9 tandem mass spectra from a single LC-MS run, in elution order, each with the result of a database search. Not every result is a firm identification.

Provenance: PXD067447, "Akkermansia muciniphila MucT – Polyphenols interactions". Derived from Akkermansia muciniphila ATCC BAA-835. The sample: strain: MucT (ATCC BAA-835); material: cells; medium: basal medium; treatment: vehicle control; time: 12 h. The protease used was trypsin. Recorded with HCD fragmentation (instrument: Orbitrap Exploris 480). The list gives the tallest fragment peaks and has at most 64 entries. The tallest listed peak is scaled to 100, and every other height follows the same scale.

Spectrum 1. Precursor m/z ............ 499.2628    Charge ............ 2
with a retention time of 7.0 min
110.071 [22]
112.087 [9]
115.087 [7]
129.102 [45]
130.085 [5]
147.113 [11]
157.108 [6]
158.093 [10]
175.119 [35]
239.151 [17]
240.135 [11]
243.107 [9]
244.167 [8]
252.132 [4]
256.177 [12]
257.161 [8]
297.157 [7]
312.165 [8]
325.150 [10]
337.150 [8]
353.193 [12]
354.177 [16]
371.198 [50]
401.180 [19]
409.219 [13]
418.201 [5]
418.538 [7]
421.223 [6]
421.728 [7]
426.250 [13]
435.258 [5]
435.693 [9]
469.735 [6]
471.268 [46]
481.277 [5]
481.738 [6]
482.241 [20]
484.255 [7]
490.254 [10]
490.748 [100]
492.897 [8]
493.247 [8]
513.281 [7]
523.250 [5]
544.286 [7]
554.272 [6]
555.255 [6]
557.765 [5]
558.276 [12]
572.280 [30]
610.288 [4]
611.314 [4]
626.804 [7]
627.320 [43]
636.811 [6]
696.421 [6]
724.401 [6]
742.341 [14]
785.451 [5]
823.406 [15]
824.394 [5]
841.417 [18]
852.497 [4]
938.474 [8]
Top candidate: RVDNSPPGR
Certainty: very high
Precursor error: +1.0 ppm; Cleavages seen: 6 of 8; Order taken from the database: P6-G8
Peak annotations:
175.119 y1 +R
426.250 y4 +PPG
513.281 y5 +S
627.320 y6 +N
742.341 y7 +D
841.417 y8 +V
256.177 b2 +RV
572.280 b5 +DNS
823.406 b8 +PPG
157.108 y1-18
158.093 y1-17
312.165 y3-17
409.219 y4-17
610.288 y6-17
824.394 y8-17
239.151 b2-17
353.193 b3-18
354.177 b3-17
554.272 b5-18
555.255 b5-17
544.286 a5
490.254 precursor-18^2
490.748 precursor-17^2
112.087 imm R-17

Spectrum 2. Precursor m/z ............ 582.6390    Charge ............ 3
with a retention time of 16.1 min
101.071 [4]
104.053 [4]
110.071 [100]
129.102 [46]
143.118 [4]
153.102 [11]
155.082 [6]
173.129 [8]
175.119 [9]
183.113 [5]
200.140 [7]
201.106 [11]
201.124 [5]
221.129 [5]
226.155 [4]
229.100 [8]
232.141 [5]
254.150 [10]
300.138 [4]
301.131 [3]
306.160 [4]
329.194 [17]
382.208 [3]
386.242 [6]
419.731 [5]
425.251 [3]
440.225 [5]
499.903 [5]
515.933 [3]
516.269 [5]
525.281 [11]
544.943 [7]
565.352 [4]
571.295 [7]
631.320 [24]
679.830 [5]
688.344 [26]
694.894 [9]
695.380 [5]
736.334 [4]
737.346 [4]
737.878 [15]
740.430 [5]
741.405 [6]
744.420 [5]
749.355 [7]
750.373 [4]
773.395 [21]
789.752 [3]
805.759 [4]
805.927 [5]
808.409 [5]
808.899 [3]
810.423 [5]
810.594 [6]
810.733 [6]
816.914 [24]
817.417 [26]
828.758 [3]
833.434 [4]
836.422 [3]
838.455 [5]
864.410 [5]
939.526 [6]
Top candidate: LSAVNPDKMRGEVSSR
Certainty: high
Precursor error: +3.5 ppm; Cleavages seen: 7 of 15; Order taken from the database: P6-D7, K8-S15
Peak annotations:
175.119 y1 +R
525.281 y9^2
631.320 y11^2 +PD
688.344 y12^2 +N
737.878 y13^2 +V
773.395 y14^2 +A
515.933 y14^3
816.914 y15^2 +S
544.943 y15^3
201.124 b2 +LS
516.269 y9-18^2
679.830 y12-17^2
183.113 b2-18
254.150 b3-18
173.129 a2
382.208 internal AVNP
104.053 imm M
817.417 y15^2 13C

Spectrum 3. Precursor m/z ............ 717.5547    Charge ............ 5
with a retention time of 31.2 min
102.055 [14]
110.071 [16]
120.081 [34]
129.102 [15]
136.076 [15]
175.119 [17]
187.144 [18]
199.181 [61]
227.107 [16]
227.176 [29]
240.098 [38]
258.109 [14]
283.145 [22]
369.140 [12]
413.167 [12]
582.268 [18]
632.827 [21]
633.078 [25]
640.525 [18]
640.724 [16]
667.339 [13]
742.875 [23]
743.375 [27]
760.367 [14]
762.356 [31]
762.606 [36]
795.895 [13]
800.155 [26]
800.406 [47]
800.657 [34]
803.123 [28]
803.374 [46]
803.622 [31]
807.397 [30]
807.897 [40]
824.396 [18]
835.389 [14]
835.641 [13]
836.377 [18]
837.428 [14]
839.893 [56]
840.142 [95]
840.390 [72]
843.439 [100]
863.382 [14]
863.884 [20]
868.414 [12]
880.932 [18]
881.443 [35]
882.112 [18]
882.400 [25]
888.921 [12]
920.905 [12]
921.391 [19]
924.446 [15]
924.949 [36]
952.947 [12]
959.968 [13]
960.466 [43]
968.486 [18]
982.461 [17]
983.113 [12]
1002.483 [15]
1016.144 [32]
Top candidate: EQEPEADASVPSIKVVQEGAADFSEDAAREPRR
Certainty: high
Precursor error: +5.1 ppm; Cleavages seen: 10 of 32; Order taken from the database: E1-Q2, E3-V10, P11-V15, A21-D22, F23-R32
Peak annotations:
175.119 y1 +R
667.339 y11^2
760.367 y13^2 +AD
795.895 y14^2 +A
824.396 y15^2 +G
888.921 y16^2 +E
952.947 y17^2 +Q
1002.483 y18^2 +V
843.439 y23^3
258.109 b2 +EQ
240.098 b2-18
369.140 b3-18
959.968 b18-18^2
960.466 b18-17^2
102.055 a1
413.167 internal PEAD
120.081 imm F

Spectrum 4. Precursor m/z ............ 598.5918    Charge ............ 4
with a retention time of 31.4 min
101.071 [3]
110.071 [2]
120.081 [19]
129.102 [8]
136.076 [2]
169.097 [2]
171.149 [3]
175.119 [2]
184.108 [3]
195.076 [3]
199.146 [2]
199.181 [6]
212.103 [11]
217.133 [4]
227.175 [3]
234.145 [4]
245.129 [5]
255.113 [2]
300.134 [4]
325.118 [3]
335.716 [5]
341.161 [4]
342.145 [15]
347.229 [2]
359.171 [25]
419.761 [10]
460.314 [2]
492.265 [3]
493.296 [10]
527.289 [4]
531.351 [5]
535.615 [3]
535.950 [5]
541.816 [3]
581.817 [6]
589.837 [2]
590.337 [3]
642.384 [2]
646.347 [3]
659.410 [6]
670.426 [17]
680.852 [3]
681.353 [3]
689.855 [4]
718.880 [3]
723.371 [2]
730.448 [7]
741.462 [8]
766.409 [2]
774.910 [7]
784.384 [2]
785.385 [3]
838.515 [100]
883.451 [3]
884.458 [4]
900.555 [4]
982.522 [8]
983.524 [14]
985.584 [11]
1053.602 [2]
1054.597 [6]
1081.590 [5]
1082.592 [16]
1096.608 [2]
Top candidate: ILSDGKQGHLNQSLGLAQALISK
Certainty: high
Precursor error: +4.2 ppm; Cleavages seen: 11 of 22; Order taken from the database: S3-Q12, S22-K23
Peak annotations:
234.145 y2 +SK
347.229 y3 +I
460.314 y4 +L
531.351 y5 +A
659.410 y6 +Q
730.448 y7 +A
900.555 y9 +GL
227.175 b2 +IL
646.347 b12^2
689.855 b13^2 +S
774.910 b15^2 +LG
129.102 y1-18
642.384 y6-17
680.852 b13-18^2
681.353 b13-17^2
199.181 a2
101.071 imm Q
110.071 imm H
Probable co-eluting peptide: NPFPAPVLSVR, 2+, precursor 598.85. Ions: y1 175.119, b2 212.103, b3 359.171, y6 670.426, y7 741.462, y8 838.515, y9 985.584

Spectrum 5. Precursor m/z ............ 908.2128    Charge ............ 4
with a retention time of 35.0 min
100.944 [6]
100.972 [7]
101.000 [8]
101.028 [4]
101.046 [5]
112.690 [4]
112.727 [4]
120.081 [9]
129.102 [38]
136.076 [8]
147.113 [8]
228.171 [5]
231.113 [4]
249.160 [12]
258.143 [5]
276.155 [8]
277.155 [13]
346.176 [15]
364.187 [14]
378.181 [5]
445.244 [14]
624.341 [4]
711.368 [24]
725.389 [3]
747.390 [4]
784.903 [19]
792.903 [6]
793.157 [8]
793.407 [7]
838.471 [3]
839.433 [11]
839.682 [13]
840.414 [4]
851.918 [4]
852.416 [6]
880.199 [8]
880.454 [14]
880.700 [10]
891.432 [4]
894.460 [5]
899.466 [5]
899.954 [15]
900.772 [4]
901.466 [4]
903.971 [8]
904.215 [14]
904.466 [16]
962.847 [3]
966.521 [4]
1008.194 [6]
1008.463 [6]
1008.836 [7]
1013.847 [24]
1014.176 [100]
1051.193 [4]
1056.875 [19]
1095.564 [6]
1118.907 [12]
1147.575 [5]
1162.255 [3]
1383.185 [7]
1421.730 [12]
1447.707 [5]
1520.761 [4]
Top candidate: IYSVKPAGDTLAVANRVMNTHREMLDALSAEEK
Certainty: low
Peak annotations:
147.113 y1 +K
276.155 y2 +E
747.390 y7
1013.847 y28^3
277.155 b2 +IY
364.187 b3 +S
1118.907 b31^3
129.102 y1-18
258.143 y2-18
346.176 b3-18
445.244 b4-18
249.160 a2
136.076 imm Y
Probable co-eluting peptide: FTFPTQEQLTSYQVK, 2+, precursor 908.96. Ions: y6 725.389, y7 838.471, y8 966.521, y9 1095.564, y12 1421.730

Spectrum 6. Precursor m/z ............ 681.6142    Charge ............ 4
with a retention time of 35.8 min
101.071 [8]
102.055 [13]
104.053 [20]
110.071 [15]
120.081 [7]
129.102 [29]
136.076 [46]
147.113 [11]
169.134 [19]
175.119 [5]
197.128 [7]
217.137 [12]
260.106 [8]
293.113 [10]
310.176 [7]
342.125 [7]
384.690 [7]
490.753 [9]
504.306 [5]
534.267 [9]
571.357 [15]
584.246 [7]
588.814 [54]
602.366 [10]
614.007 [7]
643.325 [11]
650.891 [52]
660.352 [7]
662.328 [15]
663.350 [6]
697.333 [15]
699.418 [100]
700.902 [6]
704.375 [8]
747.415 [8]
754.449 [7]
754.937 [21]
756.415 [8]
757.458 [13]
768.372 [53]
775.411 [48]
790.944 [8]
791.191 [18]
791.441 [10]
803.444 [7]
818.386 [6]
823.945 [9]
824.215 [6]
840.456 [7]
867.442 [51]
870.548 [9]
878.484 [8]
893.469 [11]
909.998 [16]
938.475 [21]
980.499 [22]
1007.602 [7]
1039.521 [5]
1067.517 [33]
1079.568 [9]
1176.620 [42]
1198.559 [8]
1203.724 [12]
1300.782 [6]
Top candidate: YRVDGALYEMQPPPVHLSVPVISR
Certainty: very high
Precursor error: +0.4 ppm; Cleavages seen: 14 of 23; Order taken from the database: Y1-D4, G5-A6, P14-V15, S18-V19, P20-S23
Peak annotations:
175.119 y1 +R
571.357 y5
757.458 y7 +SV
870.548 y8 +L
1007.602 y9 +H
504.306 y9^2
1203.724 y11 +PV
602.366 y11^2
1300.782 y12 +P
650.891 y12^2
699.418 y13^2 +P
534.267 b4
662.328 b6 +GA
775.411 b7 +L
938.475 b8 +Y
1067.517 b9 +E
1198.559 b10 +M
754.449 y14-18^2
754.937 y14-17^2
747.415 a7
1039.521 a9
169.134 internal PV-28
197.128 internal PV
260.106 internal MQ
293.113 internal YE
101.071 imm Q
102.055 imm E
104.053 imm M
110.071 imm H
136.076 imm Y

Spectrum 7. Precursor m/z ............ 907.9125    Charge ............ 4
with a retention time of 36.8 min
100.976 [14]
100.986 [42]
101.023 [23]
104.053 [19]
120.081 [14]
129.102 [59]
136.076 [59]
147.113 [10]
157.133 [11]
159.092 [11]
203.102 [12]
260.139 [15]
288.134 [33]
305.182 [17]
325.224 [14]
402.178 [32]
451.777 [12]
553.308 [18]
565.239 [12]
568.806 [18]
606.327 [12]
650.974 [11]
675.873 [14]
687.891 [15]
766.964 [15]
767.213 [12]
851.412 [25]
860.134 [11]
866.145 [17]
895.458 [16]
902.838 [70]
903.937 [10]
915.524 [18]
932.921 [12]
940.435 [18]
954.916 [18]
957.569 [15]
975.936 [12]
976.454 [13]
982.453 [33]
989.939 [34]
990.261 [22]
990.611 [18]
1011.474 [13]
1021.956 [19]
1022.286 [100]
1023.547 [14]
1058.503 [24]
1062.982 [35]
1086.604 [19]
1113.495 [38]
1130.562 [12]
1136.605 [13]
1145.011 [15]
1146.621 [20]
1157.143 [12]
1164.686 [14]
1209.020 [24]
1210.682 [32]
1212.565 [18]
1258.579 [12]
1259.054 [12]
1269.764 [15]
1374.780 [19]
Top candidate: ALQIMRDSNTKDDGGYNAACYEVMMNMAMEKK
Certainty: high
Precursor error: +6.9 ppm; Cleavages seen: 11 of 31; Order taken from the database: A1-T10, K11-N17, Y21-E22, N26-M27, A28-K31
Peak annotations:
147.113 y1 +K
606.327 y5
851.412 y7 +NM
982.453 y8 +M
1113.495 y9 +M
1212.565 y10 +V
1130.562 b10
940.435 b17^2
650.974 b18^3 +A
1011.474 b19^2 +A
1062.982 b20^2 +C
1209.020 b22^2 +YE
1258.579 b23^2 +V
129.102 y1-18
157.133 a2
104.053 imm M
136.076 imm Y
Probable co-eluting peptide: RIPADQVDQLLTPIFDREAIKSAK, 3+, precursor 908.84. Ions: y3 305.182, b5 553.308, b8 895.458, b10 1136.605, y12 1374.780

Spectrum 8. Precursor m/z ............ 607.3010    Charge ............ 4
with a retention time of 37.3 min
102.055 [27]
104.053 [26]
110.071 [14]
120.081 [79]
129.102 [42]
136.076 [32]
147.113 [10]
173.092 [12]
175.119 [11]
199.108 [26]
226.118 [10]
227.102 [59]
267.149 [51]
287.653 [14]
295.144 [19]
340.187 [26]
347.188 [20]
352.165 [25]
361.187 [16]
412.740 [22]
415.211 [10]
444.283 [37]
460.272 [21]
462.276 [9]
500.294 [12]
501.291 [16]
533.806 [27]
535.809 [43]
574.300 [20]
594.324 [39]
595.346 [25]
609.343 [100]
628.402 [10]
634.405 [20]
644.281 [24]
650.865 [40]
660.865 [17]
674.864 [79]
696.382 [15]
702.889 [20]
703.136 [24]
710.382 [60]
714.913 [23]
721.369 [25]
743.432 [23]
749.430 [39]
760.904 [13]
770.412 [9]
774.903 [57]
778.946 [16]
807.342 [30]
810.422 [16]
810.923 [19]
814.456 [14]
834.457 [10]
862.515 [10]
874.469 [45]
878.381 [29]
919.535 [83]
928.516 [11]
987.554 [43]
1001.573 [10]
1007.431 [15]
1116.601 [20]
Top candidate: SRVRLPDVFFMAEAYNDHMK
Certainty: very high
Precursor error: +3.2 ppm; Cleavages seen: 11 of 19; Order taken from the database: S1-D7, N16-D17, H18-M19
Peak annotations:
147.113 y1 +K
415.211 y3 +HM
644.281 y5 +ND
807.342 y6 +Y
878.381 y7 +A
1007.431 y8 +E
412.740 b7^2
462.276 b8^2 +V
535.809 b9^2 +F
609.343 b10^2 +F
674.864 b11^2 +M
710.382 b12^2 +A
774.903 b13^2 +E
810.422 b14^2 +A
129.102 y1-18
102.055 imm E
104.053 imm M
110.071 imm H
120.081 imm F
136.076 imm Y
810.923 b14^2 13C

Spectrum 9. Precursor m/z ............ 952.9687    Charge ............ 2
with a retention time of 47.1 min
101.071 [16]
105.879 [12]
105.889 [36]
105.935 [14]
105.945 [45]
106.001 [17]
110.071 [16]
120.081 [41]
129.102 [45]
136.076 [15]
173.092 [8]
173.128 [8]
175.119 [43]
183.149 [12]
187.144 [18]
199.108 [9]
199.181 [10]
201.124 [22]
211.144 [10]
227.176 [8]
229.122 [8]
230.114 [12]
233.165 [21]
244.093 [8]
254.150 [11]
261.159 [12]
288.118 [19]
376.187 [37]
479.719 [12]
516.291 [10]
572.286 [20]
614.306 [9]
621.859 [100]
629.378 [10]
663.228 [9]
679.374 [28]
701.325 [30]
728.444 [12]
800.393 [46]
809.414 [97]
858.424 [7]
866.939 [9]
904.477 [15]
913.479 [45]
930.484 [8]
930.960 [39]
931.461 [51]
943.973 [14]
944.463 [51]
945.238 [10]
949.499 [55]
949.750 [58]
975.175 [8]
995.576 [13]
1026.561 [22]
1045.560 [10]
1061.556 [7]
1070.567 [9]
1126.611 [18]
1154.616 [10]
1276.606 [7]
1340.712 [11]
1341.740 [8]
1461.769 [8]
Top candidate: TADMEDVMQRVINNLR
Certainty: very high
Precursor error: -0.8 ppm; Cleavages seen: 8 of 15; Order taken from the database: T1-A2, M4-E5, V7-R10, N13-L15
Peak annotations:
175.119 y1 +R
516.291 y4 +NNL
629.378 y5 +I
728.444 y6 +V
621.859 y10^2
679.374 y11^2 +D
809.414 y13^2 +ME
866.939 y14^2 +D
173.092 b2 +TA
288.118 b3 +D
663.228 b6 +MED
995.576 y8-17
1126.611 y9-17
1340.712 y11-17
858.424 y14-17^2
943.973 precursor-18^2
944.463 precursor-17^2
101.071 imm Q